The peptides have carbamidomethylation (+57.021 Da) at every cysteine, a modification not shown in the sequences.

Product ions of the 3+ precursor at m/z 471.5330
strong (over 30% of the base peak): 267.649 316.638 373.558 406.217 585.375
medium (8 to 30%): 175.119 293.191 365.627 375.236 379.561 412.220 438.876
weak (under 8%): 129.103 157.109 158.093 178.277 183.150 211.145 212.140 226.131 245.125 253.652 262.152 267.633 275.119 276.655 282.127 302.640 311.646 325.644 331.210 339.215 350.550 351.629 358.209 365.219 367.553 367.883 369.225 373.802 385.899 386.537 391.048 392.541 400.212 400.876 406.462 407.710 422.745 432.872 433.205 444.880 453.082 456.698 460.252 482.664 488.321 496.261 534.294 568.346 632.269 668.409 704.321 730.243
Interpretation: S(ph)RS(ph)RT(ph)PLISR
Reliability: high, 99%
Other candidates: nothing close
Modifications: phosphorylation on S1, phosphorylation on S3 and phosphorylation on T5; Monoisotopic mass: 1411.5775 Da; Precursor mass error: -0.3 ppm; Backbone bonds with an ion: 5 of 9; Measured neutral mass: 1411.577 Da; Order not fixed by the main ion series: S1-T5
Annotated peaks: 157.11 y1-H2O, 158.09 y1-NH3, 175.12 y1, 226.13 b2-H3PO4, 245.13 y2-NH3, 262.15 y2, 275.12 b4-H3PO4^2, 293.19 y5^2, 358.21 y3-NH3, 365.63 b5-H3PO4^2, 375.24 y3, 438.88 prec-H3PO4^3, 488.32 y4, 496.26 y8-H3PO4^2, 568.35 y5-NH3, 585.38 y5, 668.41 y6-H3PO4, 730.24 b5-H3PO4

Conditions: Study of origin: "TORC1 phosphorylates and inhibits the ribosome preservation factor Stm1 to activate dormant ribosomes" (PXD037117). Species in the dataset: Saccharomyces cerevisiae and Homo sapiens. Sample details: extract: phosphopeptides (Fe(III)-IMAC enrichment). Instrument = Orbitrap Fusion Lumos.